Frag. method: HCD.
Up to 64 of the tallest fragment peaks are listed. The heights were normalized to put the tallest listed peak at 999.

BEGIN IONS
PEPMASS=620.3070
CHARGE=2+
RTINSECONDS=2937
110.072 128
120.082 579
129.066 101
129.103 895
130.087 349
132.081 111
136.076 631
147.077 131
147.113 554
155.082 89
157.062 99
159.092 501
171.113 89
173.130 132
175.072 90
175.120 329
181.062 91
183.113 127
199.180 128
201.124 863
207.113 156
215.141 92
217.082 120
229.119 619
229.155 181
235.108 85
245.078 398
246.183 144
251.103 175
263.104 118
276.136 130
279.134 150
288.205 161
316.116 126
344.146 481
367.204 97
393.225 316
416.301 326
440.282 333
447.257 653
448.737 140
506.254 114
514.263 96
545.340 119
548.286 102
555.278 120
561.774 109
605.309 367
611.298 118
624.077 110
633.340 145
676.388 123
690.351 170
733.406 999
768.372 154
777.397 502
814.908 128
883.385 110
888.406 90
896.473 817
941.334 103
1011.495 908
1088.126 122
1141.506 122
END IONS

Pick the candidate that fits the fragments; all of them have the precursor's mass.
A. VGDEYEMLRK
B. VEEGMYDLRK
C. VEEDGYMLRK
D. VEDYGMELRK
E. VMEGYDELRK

Answer: D, VEDYGMELRK. Matched b and y ions: 3 for A, 5 for B, 5 for C, 12 for D and 3 for E.

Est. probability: 99%
Identified fragments:
- y1-H2O, 129.103
- y1-NH3, 130.087
- imm Y, 136.076
- y1, 147.113
- a2, 201.124
- internal ED-CO, 217.082
- b2, 229.119
- internal ED, 245.078
- b3, 344.146
- y6^2+, 367.204
- y3, 416.301
- y7^2+, 448.737
- y8^2+, 506.254
- y4, 545.340
- y9-H2O^2+, 561.774
- parent-H2O^2+, 611.298
- y5, 676.388
- y6, 733.406
- y7, 896.473
- y8, 1011.495